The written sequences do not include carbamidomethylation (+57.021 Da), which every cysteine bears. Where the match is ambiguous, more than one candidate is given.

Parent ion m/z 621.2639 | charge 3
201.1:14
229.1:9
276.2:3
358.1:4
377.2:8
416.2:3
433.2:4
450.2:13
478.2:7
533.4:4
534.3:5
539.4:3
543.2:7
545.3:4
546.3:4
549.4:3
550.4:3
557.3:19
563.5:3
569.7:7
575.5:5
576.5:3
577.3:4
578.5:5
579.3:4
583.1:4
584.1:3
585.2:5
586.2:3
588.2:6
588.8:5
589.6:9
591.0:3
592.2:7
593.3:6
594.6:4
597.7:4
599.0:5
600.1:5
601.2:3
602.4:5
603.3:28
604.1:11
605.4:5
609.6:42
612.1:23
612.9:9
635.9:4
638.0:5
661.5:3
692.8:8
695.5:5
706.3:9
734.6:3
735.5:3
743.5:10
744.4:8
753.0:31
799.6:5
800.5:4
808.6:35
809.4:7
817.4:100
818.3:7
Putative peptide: DLEDDVHSSSANNTSDR
Estimated probability: 99%
PTMs: none
Formula: C71H112N24O35
Monoisotopic mass: 1860.7722 Da
Intensity explained: 35%
Cleavages seen: 7 of 16
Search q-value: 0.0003
Observed mass: 1860.770 Da
Fragment annotation: y_15++ at 817.4 | y_14++ at 753.0 | a_2+ at 201.1 | b_14++ at 743.5 | b_2+ at 229.1 | y_6+ at 706.3 | y_3+ at 377.2 | y_5+ at 592.2 | b_10++ at 543.2 | y_4+ at 478.2 | b_3+ at 358.1

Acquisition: Sample conditions: run type: standard; material: synthetic tryptic peptide pool. Fragmentation: CID; instrument: Orbitrap Fusion ETD. Low-resolution MS/MS; allow 0.5 m/z on fragment masses. Sample: chemically synthesised peptides.